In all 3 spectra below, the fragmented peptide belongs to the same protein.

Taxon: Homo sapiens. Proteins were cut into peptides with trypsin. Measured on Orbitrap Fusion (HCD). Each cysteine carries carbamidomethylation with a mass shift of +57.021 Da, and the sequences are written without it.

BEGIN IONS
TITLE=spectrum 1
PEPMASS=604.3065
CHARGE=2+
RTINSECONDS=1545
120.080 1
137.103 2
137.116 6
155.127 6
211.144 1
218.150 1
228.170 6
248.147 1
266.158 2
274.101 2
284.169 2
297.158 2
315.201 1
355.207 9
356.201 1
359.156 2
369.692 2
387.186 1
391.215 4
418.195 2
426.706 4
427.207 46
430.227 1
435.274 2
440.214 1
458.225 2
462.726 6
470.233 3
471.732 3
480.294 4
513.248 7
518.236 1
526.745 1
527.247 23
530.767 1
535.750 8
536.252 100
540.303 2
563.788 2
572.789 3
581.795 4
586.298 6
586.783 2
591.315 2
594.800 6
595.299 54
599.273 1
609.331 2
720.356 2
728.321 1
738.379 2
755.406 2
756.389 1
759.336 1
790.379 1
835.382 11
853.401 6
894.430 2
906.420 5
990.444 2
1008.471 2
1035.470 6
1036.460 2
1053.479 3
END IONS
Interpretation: FR(+10.01)R(+10.01)EEDAEK(+8.01)
Conf.: secure
Ion assignments:
y1 +K(+8.01): 155.127
y2 +E: 284.169
y3 +A: 355.207
y4 +D: 470.233
y5 +E: 599.273
y6 +E: 728.321
y7 +R(+10.01): 894.430
y8++ +R(+10.01): 530.767
b3 +FR(+10.01)R(+10.01): 480.294
b4 +E: 609.331
b5 +E: 738.379
b5++: 369.692
b6 +D: 853.401
b6++: 427.207
b7++ +A: 462.726
b8 +E: 1053.479
b8++: 527.247
y1-H2O: 137.116
y2-H2O: 266.158
b2-NH3: 297.158
b8-H2O: 1035.470
b8-NH3: 1036.460
b8-H2O++: 518.236
parent-H2O++: 595.299
internal R(+10.01)R(+10.01)EE: 591.315
imm(F): 120.080

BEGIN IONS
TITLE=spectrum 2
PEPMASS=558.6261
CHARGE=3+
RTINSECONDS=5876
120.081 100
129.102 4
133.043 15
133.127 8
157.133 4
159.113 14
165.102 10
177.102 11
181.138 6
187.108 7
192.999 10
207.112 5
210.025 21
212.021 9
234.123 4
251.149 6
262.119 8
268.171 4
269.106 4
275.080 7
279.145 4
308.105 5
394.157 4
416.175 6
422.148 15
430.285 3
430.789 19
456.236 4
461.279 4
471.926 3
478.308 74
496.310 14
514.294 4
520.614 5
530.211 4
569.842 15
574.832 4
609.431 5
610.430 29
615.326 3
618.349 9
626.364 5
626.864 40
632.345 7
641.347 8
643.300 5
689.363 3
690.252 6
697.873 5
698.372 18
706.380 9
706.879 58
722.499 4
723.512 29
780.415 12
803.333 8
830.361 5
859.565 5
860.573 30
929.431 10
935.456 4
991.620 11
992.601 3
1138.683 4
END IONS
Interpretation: GGFCNFMHLK(+4.03)PISR(+6.02)
Conf.: secure
Ion assignments:
y1 +R(+6.02): 181.138
y2 +S: 268.171
y4 +PI: 478.308
y5 +K(+4.03): 610.430
y6 +L: 723.512
y7 +H: 860.573
y7++: 430.789
y8 +M: 991.620
y8++: 496.310
y9 +F: 1138.683
y9++: 569.842
y10++ +N: 626.864
y11++ +C: 706.879
y12++ +F: 780.415
y12+++: 520.614
b3 +GGF: 262.119
b4 +C: 422.148
y4-NH3: 461.279
y10-NH3++: 618.349
y11-H2O++: 697.873
y11-NH3++: 698.372
a3: 234.123
a4: 394.157
internal HL: 251.149
internal MH: 269.106
internal CN: 275.080
internal FC: 308.105
internal FMH: 416.175
imm(F): 120.081
imm(C(cam)): 133.043

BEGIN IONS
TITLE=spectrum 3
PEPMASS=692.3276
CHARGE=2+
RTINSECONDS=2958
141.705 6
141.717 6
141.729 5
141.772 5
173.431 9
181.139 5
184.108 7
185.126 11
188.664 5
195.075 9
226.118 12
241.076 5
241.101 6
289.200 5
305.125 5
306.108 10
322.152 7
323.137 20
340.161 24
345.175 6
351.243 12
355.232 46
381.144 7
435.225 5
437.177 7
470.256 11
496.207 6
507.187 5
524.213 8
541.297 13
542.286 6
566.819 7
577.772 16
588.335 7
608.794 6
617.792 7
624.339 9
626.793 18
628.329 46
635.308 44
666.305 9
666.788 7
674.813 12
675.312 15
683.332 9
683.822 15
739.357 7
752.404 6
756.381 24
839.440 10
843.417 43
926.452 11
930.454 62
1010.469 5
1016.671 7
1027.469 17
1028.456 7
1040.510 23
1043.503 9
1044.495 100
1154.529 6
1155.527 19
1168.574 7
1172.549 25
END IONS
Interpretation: NPQNSSQSADGLR(+10.01)
Conf.: secure
Ion assignments:
y1 +R(+10.01): 185.126
y3 +GL: 355.232
y4 +D: 470.256
y5 +A: 541.297
y6 +S: 628.329
y7 +Q: 756.381
y8 +S: 843.417
y9 +S: 930.454
y10 +N: 1044.495
y11 +Q: 1172.549
y12++ +P: 635.308
b3 +NPQ: 340.161
y7-NH3: 739.357
y10-NH3: 1027.469
y11-H2O: 1154.529
y11-NH3: 1155.527
y11-H2O++: 577.772
y12-NH3++: 626.793
b2-NH3: 195.075
b3-H2O: 322.152
b3-NH3: 323.137
b4-NH3: 437.177
b5-NH3: 524.213
a2: 184.108
parent-H2O++: 683.332
parent-NH3++: 683.822
internal PQ: 226.118

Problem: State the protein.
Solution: Splicing factor U2AF 35 kDa subunit (U2AF1, Q01081).

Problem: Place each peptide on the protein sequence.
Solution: NPQNSSQSADGLR (54-66), FRREEDAEK (117-125), GGFCNFMHLKPISR (166-179).

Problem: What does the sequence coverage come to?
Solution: 36 of 240 residues (15%).